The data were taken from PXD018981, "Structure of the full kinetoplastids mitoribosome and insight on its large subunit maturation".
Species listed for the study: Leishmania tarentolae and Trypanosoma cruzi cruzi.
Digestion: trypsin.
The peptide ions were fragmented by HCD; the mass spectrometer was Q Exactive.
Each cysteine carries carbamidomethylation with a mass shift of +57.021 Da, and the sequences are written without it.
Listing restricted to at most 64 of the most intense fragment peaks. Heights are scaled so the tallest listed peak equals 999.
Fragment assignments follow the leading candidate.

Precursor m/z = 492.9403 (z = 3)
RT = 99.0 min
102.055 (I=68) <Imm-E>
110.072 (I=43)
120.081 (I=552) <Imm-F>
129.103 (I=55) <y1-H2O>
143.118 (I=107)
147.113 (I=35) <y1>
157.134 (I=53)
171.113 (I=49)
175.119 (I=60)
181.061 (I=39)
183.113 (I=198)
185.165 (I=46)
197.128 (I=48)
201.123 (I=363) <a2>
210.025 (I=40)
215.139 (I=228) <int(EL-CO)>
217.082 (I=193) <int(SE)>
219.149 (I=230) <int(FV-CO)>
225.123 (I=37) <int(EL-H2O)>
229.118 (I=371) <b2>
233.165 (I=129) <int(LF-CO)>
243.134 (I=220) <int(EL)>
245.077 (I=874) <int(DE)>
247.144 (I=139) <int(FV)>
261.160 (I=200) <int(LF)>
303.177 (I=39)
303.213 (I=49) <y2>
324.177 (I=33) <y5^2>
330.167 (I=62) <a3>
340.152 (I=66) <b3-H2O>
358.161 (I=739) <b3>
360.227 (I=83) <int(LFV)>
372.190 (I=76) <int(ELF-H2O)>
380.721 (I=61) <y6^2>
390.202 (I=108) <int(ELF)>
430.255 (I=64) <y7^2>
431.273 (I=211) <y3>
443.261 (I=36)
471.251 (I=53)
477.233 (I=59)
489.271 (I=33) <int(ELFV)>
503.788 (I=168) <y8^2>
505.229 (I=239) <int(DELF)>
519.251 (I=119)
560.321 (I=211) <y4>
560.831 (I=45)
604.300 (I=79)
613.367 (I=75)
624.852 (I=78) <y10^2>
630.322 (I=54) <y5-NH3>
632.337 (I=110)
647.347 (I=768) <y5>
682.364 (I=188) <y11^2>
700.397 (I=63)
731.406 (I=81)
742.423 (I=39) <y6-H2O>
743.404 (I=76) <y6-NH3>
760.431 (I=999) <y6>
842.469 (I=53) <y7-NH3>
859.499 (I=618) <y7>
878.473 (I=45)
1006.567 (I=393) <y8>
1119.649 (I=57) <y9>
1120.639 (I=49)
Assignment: IDELFVLSEQRK - near certain
Modifications: none; Formula: C66H109N17O21; Explained intensity: 86%; Protein match: Uncharacterized protein (LtaPh_0305800, A0A640K7D3); Organism: Leishmania tarentolae